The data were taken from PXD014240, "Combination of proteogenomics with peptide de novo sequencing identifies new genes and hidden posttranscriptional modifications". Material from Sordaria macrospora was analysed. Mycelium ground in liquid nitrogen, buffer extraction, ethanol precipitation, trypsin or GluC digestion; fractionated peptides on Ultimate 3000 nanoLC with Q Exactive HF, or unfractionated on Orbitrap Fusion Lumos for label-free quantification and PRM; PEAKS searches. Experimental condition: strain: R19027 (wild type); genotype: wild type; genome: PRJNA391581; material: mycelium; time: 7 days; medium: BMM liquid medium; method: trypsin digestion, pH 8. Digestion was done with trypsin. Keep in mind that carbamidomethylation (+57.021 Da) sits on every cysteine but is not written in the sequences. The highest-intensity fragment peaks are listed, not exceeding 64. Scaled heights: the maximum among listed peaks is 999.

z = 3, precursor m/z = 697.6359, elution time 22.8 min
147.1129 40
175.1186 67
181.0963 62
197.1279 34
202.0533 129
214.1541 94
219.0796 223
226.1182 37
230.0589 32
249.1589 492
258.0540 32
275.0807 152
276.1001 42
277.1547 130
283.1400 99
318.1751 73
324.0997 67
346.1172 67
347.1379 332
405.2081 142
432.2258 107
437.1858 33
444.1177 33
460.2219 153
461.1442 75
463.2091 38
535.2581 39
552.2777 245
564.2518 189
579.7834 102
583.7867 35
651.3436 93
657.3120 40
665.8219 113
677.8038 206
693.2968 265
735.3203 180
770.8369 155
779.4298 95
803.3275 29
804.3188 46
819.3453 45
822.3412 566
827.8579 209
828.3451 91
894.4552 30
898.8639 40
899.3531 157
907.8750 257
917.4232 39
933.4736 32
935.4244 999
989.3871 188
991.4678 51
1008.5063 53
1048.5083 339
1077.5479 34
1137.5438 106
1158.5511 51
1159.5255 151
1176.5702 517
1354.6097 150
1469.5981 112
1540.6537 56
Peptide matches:
- IYCNADGCENDKVFSGNK (confident)
Formula: C86H131N25O32S2 | Theoretical neutral mass: 2089.8833 Da | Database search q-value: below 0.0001 | Protein: Uncharacterized protein (SMACR_12792, A0A8S8ZG86) | Location: 74-91 | Precursor neutral mass: 2089.886 Da | Termini: one end was not made by the enzyme | Residues whose order the peaks leave open: G7-C8, G16-N17
Explained peaks:
147.1129 40 y1
175.1186 67 ?
181.0963 62 ?
197.1279 34 ?
202.0533 129 ?
214.1541 94 ?
219.0796 223 ?
226.1182 37 ?
230.0589 32 ?
249.1589 492 a2
258.0540 32 ?
275.0807 152 ?
276.1001 42 ?
277.1547 130 b2
283.1400 99 ?
318.1751 73 y3
324.0997 67 ?
346.1172 67 int(CNA)
347.1379 332 ?
405.2081 142 y4
432.2258 107 ?
437.1858 33 b3
444.1177 33 ?
460.2219 153 ?
461.1442 75 int(CNAD)
463.2091 38 ?
535.2581 39 y5-NH3
552.2777 245 y5
564.2518 189 ?
579.7834 102 ?
583.7867 35 ?
651.3436 93 y6
657.3120 40 ?
665.8219 113 ?
677.8038 206 y12²⁺
693.2968 265 ?
735.3203 180 y13²⁺
770.8369 155 y14²⁺
779.4298 95 y7
803.3275 29 ?
804.3188 46 ?
819.3453 45 y15-NH3²⁺
822.3412 566 ?
827.8579 209 y15²⁺
828.3451 91 ?
894.4552 30 y8
898.8639 40 y16-H2O²⁺
899.3531 157 y16-NH3²⁺
907.8750 257 y16²⁺
917.4232 39 ?
933.4736 32 ?
935.4244 999 ?
989.3871 188 y17²⁺
991.4678 51 y9-NH3
1008.5063 53 y9
1048.5083 339 ?
1077.5479 34 ?
1137.5438 106 y10
1158.5511 51 ?
1159.5255 151 ?
1176.5702 517 ?
1354.6097 150 y12
1469.5981 112 ?
1540.6537 56 y14